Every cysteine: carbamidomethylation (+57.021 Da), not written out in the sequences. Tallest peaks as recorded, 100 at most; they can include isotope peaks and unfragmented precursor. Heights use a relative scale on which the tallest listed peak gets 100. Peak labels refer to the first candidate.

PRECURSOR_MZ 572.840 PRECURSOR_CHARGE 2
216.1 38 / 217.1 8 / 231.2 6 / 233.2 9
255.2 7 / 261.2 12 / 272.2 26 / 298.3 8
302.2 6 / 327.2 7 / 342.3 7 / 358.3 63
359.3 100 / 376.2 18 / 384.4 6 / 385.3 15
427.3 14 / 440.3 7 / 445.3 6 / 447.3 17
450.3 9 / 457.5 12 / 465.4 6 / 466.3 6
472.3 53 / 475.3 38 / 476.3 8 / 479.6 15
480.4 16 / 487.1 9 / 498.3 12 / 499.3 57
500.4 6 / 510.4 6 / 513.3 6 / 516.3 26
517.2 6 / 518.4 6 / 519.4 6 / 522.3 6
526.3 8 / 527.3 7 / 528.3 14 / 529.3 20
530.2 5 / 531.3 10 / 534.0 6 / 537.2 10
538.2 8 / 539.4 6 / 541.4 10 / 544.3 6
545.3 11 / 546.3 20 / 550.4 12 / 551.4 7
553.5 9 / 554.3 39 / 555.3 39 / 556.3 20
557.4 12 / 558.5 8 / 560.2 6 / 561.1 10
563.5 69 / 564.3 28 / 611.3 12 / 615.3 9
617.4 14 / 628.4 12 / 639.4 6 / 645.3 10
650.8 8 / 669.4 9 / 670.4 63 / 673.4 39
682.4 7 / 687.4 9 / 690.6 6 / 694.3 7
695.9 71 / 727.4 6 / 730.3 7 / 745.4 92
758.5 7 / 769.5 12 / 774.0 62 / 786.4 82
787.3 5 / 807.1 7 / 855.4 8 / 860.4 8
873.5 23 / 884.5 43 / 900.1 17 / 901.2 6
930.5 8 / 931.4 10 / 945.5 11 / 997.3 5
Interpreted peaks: 233.2 a2, 255.2 y2-NH3, 261.2 b2, 272.2 y2, 342.3 y3-NH3, 359.3 y3, 376.2 b3, 385.3 y7²⁺, 447.3 a4, 472.3 y4, 475.3 b4, 476.3 b4 iso1, 516.3 y9²⁺, 546.3 a5, 563.5 precursor-H2O²⁺, 670.4 y6, 673.4 b6, 758.5 a7, 769.5 y7, 786.4 b7, 787.3 b7 iso1, 855.4 b8-H2O, 873.5 b8, 884.5 y8
Interpretation: LFDVVVISPR
Confidence: secure
Elemental formula: C54H89N13O14

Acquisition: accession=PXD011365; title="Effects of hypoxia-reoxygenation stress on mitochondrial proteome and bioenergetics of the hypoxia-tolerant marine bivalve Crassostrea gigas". Sample from Magallana gigas. Sample details: material: gill mitochondria; extract: phosphoprotein-enriched mitochondrial proteins. Proteins were digested with trypsin. The experiment used CID for fragmentation. Fragment tolerance: 0.5 m/z.